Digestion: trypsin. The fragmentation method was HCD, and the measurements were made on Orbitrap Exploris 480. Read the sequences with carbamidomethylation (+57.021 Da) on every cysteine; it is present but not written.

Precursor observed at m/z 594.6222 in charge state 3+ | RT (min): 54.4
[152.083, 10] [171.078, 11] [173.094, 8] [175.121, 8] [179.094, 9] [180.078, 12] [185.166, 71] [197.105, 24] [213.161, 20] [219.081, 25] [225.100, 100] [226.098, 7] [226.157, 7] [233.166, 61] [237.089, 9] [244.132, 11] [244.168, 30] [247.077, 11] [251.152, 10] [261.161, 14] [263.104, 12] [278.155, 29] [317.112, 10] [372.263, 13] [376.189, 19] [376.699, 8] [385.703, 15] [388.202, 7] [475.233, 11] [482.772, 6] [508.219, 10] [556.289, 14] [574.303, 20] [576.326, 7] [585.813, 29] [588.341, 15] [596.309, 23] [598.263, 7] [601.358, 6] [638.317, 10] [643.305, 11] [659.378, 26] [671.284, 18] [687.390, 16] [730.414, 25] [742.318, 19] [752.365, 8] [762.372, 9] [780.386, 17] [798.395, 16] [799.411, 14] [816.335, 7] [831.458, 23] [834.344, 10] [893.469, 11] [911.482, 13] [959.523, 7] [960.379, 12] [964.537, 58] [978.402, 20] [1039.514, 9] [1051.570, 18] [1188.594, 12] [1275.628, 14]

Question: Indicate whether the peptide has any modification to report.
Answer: No, none.

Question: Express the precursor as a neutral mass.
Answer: A neutral mass of 1780.845 Da follows from (m/z − 1.00728) × 3.

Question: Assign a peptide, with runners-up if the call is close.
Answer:
  IFDMSGGDQTAATDKPK - 99%

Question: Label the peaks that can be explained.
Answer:
244.17,y2
372.26,y3
588.34,y5
659.38,y6
730.41,y7
831.46,y8
959.52,y9
1188.59,y12
1275.63,y13
638.32,y13²⁺
261.16,b2
376.19,b3
226.16,y2-H2O
233.17,a2
244.13,int TAA
317.11,int SGGD

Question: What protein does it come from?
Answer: Rab proteins geranylgeranyltransferase component A (101740100, A0A8R1WKF3), residues 418 to 434.

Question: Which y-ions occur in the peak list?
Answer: y2, y3, y5, y6, y7, y8, y9, y12 and y13.